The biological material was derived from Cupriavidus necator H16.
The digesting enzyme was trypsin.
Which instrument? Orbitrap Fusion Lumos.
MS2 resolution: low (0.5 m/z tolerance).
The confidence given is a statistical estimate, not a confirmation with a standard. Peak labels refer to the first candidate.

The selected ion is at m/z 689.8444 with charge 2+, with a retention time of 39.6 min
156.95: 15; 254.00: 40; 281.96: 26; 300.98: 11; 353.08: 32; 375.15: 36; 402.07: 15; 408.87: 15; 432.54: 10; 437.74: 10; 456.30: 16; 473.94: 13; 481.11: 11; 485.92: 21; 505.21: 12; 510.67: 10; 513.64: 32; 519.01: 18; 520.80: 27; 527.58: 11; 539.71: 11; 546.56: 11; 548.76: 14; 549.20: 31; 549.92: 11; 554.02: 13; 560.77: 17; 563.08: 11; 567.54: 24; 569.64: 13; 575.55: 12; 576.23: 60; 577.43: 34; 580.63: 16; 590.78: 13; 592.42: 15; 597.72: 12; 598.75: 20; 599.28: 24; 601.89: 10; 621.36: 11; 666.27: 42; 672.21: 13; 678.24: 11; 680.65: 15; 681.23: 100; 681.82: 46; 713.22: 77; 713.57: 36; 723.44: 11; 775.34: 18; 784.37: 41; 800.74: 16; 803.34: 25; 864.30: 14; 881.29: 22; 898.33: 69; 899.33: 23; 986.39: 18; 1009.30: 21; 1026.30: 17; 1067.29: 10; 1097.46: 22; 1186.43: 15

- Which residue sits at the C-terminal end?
  Arginine (R).

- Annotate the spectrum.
  156.95 y1-18, 254.00 a3, 281.96 b3, 353.08 b4, 375.15 y3, 481.11 b5, 513.64 y9^2, 549.20 y10^2, 576.23 y5, 598.75 y11^2, 666.27 b7, 681.23 p-18^2, 681.82 p-17^2, 713.22 y6, 775.34 a8, 784.37 y7, 803.34 b8, 898.33 y8, 986.39 b10-18, 1026.30 y9, 1097.46 y10, 1186.43 b12-18

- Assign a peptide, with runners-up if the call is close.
  (pyro)-QAVAQNAHNSSLR
P(correct): 99%
Runners-up: n/a

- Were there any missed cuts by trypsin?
  No.

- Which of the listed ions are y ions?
  y3, y5, y6, y7, y8, y9, y10 and y11.

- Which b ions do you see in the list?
  b3, b4, b5, b7 and b8.